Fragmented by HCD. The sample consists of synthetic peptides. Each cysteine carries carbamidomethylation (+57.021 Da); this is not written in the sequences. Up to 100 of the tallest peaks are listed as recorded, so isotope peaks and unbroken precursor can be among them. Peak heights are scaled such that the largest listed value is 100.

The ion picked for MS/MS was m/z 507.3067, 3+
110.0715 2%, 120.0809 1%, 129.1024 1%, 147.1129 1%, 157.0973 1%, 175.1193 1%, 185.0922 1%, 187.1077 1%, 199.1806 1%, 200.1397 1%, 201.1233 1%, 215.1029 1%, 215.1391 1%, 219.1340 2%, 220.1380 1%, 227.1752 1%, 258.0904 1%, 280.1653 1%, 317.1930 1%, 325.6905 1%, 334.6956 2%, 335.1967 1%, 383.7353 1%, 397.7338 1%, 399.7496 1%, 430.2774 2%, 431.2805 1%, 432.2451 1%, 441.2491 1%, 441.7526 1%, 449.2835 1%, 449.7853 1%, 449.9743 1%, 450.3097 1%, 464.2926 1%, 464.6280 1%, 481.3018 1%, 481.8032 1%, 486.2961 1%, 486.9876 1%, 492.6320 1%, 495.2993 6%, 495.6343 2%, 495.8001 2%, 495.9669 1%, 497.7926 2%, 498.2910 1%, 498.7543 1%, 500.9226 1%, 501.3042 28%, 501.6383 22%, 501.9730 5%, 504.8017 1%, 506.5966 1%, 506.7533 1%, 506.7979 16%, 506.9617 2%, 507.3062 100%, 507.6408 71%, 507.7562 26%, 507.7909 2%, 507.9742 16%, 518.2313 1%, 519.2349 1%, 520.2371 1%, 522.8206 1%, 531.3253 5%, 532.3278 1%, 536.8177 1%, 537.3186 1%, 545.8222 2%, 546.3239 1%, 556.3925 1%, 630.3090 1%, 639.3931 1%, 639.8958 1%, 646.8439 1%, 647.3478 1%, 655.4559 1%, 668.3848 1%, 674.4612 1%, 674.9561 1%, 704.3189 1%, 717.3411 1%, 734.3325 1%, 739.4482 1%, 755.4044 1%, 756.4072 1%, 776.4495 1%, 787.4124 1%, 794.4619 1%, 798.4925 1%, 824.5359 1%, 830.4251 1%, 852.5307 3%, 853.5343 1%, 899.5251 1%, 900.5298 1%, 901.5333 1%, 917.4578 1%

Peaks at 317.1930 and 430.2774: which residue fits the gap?
The separation is 113.0844, consistent with leucine or isoleucine (L/I) at residue mass 113.0841.

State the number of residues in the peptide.
A total of 14 residues.

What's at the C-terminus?
Arginine, symbol R.

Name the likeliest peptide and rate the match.
* EILRLGGIHTIAAR | secure

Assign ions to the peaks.
  110.0715 immonium H
  175.1193 y1
  199.1806 internal-IL-CO
  215.1391 a2
  227.1752 internal-IL
  317.1930 y3
  325.6905 y6-H2O 2+
  334.6956 y6 2+
  335.1967 y6 2+ M+1
  430.2774 y4
  431.2805 y4 M+1
  464.2926 y13 3+
  464.6280 y13 3+ M+1
  486.2961 b9-H2O 2+
  495.2993 b9 2+
  495.8001 b9 2+ M+1
  501.3042 prec-H2O 3+
  501.6383 prec-H2O 3+ M+1
  501.9730 prec-H2O 3+ M+2
  504.8017 y10 2+
  507.3062 prec 3+
  507.6408 prec 3+ M+1
  507.9742 prec 3+ M+2
  531.3253 y5
  532.3278 y5 M+1
  536.8177 b10-H2O 2+
  537.3186 b10-H2O 2+ M+1
  545.8222 b10 2+
  546.3239 b10 2+ M+1
  639.3931 y12 2+
  639.8958 y12 2+ M+1
  668.3848 y6
  739.4482 b7
  824.5359 a8
  852.5307 b8
  853.5343 b8 M+1